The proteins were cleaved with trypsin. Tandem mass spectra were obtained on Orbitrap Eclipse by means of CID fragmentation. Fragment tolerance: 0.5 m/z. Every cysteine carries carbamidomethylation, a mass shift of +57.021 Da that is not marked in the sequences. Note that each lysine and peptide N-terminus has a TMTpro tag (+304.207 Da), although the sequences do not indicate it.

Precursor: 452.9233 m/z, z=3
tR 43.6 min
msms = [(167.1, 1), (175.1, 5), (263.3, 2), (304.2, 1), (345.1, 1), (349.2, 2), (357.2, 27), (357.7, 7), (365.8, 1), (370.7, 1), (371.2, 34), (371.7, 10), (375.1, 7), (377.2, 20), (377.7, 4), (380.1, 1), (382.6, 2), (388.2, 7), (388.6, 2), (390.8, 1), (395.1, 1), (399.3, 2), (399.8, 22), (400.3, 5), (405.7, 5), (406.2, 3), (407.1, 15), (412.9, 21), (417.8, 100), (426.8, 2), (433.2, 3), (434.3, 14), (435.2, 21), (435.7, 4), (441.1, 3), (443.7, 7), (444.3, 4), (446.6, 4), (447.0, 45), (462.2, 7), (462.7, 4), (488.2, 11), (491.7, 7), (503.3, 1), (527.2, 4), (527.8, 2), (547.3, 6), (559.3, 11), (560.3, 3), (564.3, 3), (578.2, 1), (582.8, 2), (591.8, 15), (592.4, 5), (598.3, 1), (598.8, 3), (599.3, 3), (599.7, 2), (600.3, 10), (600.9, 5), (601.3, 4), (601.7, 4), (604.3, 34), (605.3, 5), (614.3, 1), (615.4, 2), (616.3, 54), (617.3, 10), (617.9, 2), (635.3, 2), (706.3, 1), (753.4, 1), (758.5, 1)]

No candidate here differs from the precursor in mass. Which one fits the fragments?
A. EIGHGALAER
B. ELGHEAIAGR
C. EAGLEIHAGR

EIGHGALAER, choice A. b and y ion matches: 19 for A, 13 for B and 6 for C.

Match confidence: 0.99
Fragment matches: y1 (175.1) | y3-H2O (357.2) | b4 2+ (371.2) | y3 (375.1) | y7 2+ (377.2) | b5 2+ (399.8) | y8 2+ (405.7) | b1 (434.3) | b6 2+ (435.2) | precursor-H2O 3+ (447.0) | y9 2+ (462.2) | y4 (488.2) | b7 2+ (491.7) | b8 2+ (527.2) | b2 (547.3) | y5 (559.3) | y5 isotope (560.3) | b9 2+ (591.8) | y6-NH3 (599.3) | b3 (604.3) | b3 isotope (605.3) | y6 (616.3) | y6 isotope (617.3)